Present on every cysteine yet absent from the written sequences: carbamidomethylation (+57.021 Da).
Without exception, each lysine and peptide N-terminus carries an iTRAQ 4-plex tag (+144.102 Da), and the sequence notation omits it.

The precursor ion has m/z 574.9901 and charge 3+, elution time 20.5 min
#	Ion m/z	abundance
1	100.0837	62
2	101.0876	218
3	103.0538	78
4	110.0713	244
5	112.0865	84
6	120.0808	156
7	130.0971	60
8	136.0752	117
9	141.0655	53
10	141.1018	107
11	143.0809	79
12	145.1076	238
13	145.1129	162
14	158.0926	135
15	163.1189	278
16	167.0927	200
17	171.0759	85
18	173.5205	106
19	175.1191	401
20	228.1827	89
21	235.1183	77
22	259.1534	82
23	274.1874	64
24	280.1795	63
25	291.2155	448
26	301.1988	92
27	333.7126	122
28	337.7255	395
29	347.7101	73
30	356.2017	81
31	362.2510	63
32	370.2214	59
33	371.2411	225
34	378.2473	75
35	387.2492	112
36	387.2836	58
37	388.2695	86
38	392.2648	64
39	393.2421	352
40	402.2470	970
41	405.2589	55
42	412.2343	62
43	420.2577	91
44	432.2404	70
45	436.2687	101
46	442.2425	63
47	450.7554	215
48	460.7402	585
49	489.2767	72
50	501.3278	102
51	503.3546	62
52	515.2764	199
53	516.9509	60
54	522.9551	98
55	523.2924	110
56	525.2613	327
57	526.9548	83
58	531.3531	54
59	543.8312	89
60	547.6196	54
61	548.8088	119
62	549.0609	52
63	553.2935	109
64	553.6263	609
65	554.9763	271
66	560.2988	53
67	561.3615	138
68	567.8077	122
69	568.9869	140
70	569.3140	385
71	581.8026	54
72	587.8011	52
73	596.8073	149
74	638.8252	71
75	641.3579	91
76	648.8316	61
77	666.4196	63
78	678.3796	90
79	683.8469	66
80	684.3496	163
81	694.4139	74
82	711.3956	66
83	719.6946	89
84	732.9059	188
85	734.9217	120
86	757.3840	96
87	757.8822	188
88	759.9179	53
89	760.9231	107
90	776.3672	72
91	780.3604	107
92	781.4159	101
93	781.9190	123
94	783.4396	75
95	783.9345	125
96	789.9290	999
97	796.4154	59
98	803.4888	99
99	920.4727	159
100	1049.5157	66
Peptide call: NKYED(-18.01)EINKR
Certainty: highly likely
Not ruled out: -
PTMs: dehydration on D5
Monoisotopic mass: 1721.9426 Da
Error: +3.4 ppm
Intensity explained: 39%
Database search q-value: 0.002
Measured neutral mass: 1721.948 Da
Stretches of unproven order: none
Peak labels: 112.0865 imm. R-NH3; 136.0752 imm. Y; 158.0926 y_1-NH3; 175.1191 y_1; 259.1534 b_1; 337.7255 y_4++; 347.7101 b_3++; 393.2421 y_5-H2O++; 402.2470 y_5++; 412.2343 b_4++; 442.2425 y_6-NH3++; 450.7554 y_6++; 460.7402 b_5++; 503.3546 a_2; 515.2764 y_7++; 525.2613 b_6++; 531.3531 b_2; 561.3615 y_3; 568.9869 precursor-H2O+++; 569.3140 precursor-NH3+++; 581.8026 b_7++; 587.8011 y_8-H2O++; 596.8073 y_8++; 638.8252 b_8++; 666.4196 a_3; 694.4139 b_3; 732.9059 y_9++; 803.4888 y_5; 920.4727 b_5; 1049.5157 b_6

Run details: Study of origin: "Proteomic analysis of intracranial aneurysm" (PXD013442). The sample analysed here came from Homo sapiens. Pooled tissue disrupted in liquid nitrogen, lysed in 0.5% SDS/100 mM TEAB, BCA assay; serum pooled and depleted with MARS-14 column; iTRAQ labelling; LC-MS/MS on LTQ Orbitrap. The digestion used trypsin. The fragmentation method was HCD, and the measurements were made on LTQ Orbitrap.